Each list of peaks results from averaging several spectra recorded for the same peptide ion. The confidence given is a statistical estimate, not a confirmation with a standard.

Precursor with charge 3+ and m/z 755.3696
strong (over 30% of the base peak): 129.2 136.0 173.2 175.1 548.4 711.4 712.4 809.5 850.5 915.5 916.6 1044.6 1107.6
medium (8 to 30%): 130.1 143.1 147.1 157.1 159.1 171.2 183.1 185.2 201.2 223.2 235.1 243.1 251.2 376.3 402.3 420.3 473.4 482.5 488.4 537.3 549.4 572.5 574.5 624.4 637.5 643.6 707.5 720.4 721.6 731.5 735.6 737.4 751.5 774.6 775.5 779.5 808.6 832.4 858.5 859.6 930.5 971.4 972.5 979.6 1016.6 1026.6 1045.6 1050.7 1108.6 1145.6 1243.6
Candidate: SIDGNHLLEAGLEGFYGASSAR
Probability: 99%
PTMs: none | Formula: C98H150N28O34 | Bonds covered: 14 of 21 | Order taken from the database: S1-I2, D3-H6, G17-A18, S19-A21
Labelled peaks: 136.0 is Imm-Y, 173.2 is a2, 175.1 is y1, 183.1 is b2-H2O, 201.2 is b2, 402.3 is y4-H2O, 420.3 is y4, 548.4 is y6, 549.4 is y6 M+1, 624.4 is b6, 643.6 is y13^2, 711.4 is y7, 712.4 is y7 M+1, 720.4 is b7-NH3, 737.4 is b7, 850.5 is b8, 858.5 is y8, 859.6 is y8 M+1, 915.5 is y9, 916.6 is y9 M+1, 979.6 is b9, 1026.6 is y10-H2O, 1044.6 is y10, 1050.7 is b10, 1107.6 is b11, 1108.6 is b11 M+1

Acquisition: The sample comes from Zea mays. Fragmentation = HCD. Fragment masses are of low resolution, good to about 0.5 m/z.